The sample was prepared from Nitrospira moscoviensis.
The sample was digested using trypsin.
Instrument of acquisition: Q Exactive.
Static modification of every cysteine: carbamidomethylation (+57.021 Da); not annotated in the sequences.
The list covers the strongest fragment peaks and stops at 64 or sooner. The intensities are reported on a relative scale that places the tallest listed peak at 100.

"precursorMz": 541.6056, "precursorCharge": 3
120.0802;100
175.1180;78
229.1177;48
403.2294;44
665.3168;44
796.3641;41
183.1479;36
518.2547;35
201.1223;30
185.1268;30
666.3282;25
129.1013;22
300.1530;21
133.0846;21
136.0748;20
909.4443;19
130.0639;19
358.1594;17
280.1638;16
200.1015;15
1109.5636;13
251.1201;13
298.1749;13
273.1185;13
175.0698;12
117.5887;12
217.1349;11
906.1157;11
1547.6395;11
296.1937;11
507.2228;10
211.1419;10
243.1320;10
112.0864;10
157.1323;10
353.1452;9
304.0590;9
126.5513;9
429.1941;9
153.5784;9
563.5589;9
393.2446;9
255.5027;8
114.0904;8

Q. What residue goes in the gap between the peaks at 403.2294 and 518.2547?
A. The residue matching the gap of 115.0253 is aspartate (D), residue mass 115.0269.

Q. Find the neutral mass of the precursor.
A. 1621.795 Da, where the mass equals 3 times (m/z − 1.00728).

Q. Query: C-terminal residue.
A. R (arginine).

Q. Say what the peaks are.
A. imm R-NH3 = 112.0864, imm F = 120.0802, a2 = 175.0698, y1 = 175.1180, int(PL-CO) = 183.1479, int(LS) = 201.1223, int(PL) = 211.1419, int(DI) = 229.1177, y4-NH3^2 = 251.1201, y2-NH3 = 273.1185, int(PLS-H2O) = 280.1638, int(PLS) = 298.1749, y3 = 403.2294, int(IMFD) = 507.2228, y4 = 518.2547, y5 = 665.3168, y6 = 796.3641, y7 = 909.4443, y9 = 1109.5636

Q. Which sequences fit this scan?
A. DSTPLSLIMFDIDR
Confidence: secure, 99%